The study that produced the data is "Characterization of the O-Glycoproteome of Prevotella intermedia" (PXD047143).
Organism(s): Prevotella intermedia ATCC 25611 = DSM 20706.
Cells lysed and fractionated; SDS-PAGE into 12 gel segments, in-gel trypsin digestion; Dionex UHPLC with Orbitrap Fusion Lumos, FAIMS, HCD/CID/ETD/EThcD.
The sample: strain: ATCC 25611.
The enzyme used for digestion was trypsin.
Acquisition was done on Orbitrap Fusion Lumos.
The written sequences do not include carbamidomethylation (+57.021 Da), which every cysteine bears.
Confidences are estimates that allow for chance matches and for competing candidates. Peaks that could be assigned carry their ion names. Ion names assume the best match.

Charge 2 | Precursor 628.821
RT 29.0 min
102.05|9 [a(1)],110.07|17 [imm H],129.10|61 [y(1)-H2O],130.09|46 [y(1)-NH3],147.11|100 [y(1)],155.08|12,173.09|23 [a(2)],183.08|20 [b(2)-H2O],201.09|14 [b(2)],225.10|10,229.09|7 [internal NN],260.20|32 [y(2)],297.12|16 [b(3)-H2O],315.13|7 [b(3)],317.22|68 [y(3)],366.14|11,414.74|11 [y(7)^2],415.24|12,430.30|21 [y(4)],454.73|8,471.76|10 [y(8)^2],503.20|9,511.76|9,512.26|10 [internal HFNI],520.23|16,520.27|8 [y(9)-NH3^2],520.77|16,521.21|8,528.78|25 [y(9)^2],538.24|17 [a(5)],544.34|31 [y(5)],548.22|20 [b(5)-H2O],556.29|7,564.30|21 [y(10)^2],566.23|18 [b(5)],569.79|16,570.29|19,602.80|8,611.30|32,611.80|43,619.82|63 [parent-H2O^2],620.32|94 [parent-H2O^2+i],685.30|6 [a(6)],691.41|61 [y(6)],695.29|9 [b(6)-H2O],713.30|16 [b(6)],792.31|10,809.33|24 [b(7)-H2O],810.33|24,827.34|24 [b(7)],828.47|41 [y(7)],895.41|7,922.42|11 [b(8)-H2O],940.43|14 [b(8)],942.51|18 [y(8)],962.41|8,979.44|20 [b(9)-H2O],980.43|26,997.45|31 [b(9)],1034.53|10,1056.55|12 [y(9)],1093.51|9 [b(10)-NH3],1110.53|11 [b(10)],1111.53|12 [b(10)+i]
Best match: EANNHFNIGLK - firm
Modified residues: none; Elemental formula: C55H85N17O17; Theoretical neutral mass: 1255.6309 Da; Intensity explained: 77%; Observed mass: 1255.627 Da; Order not shown by the fragments: none